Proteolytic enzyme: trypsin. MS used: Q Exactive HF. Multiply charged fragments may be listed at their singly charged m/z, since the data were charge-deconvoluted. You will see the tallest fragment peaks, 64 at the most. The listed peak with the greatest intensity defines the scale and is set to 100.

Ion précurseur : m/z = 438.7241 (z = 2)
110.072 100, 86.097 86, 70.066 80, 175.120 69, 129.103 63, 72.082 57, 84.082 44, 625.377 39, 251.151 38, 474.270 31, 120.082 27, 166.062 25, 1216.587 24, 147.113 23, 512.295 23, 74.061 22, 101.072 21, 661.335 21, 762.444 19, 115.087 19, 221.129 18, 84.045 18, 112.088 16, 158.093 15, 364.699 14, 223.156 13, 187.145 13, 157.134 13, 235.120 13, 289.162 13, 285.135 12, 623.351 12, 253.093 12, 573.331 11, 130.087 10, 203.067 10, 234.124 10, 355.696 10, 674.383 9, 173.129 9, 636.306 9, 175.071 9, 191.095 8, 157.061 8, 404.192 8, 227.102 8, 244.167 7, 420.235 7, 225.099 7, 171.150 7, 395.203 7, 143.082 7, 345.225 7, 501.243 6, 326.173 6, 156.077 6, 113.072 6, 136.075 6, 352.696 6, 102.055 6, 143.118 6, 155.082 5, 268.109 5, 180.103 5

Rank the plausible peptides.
{"SDTVEVAR": 0.99}

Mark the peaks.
{"72.082": "immonium V", "74.061": "immonium T", "84.045": "immonium E-H2O", "102.055": "immonium E", "112.088": "immonium R-NH3", "158.093": "y1-NH3", "175.071": "a2", "175.120": "y1", "203.067": "b2", "345.225": "y3", "395.203": "y7++", "474.270": "y4", "573.331": "y5", "674.383": "y6"}